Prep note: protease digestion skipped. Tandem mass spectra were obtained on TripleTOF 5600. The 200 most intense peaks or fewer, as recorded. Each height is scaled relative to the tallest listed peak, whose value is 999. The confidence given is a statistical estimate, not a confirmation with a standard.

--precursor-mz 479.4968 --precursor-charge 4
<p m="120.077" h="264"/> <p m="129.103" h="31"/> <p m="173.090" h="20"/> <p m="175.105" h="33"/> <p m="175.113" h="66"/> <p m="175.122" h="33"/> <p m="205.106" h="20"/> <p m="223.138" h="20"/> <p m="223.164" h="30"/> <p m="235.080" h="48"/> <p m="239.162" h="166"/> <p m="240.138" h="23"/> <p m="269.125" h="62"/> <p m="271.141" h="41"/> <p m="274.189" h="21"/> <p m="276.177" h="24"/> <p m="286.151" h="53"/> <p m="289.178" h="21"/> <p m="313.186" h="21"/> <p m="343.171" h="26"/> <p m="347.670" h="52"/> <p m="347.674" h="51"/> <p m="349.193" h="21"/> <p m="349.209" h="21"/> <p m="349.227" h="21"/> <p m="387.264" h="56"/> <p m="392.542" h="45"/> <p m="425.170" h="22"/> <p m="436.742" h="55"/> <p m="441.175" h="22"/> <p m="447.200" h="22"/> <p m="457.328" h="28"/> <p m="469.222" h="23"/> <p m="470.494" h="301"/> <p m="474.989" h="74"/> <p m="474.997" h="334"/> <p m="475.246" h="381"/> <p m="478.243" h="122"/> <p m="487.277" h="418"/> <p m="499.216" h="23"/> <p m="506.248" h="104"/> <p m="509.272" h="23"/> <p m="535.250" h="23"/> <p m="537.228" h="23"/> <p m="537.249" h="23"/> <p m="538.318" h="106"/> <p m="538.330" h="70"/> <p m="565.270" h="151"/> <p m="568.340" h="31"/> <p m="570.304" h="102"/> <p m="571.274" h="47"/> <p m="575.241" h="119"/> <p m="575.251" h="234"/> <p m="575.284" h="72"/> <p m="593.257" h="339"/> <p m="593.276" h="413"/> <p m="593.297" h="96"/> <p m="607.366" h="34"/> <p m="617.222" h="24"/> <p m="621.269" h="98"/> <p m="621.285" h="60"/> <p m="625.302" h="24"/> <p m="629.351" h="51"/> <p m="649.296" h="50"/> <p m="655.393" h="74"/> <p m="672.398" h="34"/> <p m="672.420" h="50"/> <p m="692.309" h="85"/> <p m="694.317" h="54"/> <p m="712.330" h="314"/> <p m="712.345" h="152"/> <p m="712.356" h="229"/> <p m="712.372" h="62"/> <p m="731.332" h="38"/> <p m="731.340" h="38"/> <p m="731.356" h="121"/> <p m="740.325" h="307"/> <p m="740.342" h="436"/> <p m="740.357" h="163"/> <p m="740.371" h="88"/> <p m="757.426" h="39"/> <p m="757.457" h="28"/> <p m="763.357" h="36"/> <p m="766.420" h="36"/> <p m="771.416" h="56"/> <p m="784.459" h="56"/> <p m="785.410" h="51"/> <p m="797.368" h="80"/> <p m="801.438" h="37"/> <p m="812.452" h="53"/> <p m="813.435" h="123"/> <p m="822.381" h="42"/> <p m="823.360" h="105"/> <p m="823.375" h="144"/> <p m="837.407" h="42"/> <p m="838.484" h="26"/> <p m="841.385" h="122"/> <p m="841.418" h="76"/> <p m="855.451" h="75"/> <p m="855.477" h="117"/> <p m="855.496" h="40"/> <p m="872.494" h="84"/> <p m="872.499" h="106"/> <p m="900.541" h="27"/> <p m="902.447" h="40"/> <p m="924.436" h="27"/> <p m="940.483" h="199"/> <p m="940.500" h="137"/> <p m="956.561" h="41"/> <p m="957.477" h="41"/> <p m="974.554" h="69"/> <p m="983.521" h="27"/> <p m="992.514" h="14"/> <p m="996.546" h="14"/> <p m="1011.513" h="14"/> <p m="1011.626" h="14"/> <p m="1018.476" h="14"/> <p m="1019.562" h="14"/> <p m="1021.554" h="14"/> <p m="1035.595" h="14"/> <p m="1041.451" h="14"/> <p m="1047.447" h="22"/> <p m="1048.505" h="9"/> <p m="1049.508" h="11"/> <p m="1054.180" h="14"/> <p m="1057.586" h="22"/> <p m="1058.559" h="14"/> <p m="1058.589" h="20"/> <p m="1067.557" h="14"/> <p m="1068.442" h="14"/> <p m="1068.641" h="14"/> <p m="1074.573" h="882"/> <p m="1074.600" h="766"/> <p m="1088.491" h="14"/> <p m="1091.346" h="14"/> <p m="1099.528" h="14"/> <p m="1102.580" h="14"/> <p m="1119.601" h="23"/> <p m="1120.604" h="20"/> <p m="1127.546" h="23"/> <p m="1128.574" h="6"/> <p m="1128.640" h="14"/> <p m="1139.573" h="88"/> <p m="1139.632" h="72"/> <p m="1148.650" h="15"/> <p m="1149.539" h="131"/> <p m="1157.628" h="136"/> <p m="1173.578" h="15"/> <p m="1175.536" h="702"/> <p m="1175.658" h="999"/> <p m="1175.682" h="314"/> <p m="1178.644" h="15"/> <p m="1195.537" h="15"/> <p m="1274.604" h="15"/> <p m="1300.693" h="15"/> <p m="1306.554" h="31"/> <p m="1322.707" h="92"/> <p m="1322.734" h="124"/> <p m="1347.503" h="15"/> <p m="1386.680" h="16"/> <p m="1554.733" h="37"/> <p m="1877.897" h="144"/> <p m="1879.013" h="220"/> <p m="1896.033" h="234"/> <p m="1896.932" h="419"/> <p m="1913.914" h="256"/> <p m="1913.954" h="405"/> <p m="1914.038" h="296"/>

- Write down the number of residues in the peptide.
  It has 16 residues.

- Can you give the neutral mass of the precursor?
  Subtract 1.00728 from the m/z and multiply the result by 4: 1913.958 Da.

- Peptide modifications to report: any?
  No modification to report.

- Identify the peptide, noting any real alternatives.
  ERGYSFTTTAEREIVR (confidence 0.98)

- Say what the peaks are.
  m/z 175.122: y1
m/z 269.125: b2-NH3
m/z 274.189: y2
m/z 286.151: b2
m/z 343.171: b3
m/z 387.264: y3
m/z 392.542: y10 3+
m/z 436.742: y7 2+
m/z 474.997: precursor-H2O 4+
m/z 475.246: precursor-NH3 4+
m/z 478.243: a4
m/z 487.277: y8 2+
m/z 499.216: internal YSFT
m/z 506.248: b4
m/z 565.270: a5
m/z 575.251: b5-H2O
m/z 593.276: b5
m/z 655.393: y5-NH3
m/z 672.420: y5
m/z 712.345: a6
m/z 740.342: b6
m/z 784.459: y6-NH3
m/z 801.438: y6
m/z 823.375: b7-H2O
m/z 841.385: b7
m/z 855.477: y7-NH3
m/z 872.494: y7
m/z 924.436: b8-H2O
m/z 1057.586: y9-NH3
m/z 1058.589: y9-NH3 M+1
m/z 1074.600: y9
m/z 1157.628: y10-H2O
m/z 1175.658: y10
m/z 1322.707: y11
m/z 1554.733: y13-H2O

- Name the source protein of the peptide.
  Actin, cytoplasmic 2 (ACTG1, P63261), residues 195 to 210 (other genes whose proteins hold it: 1).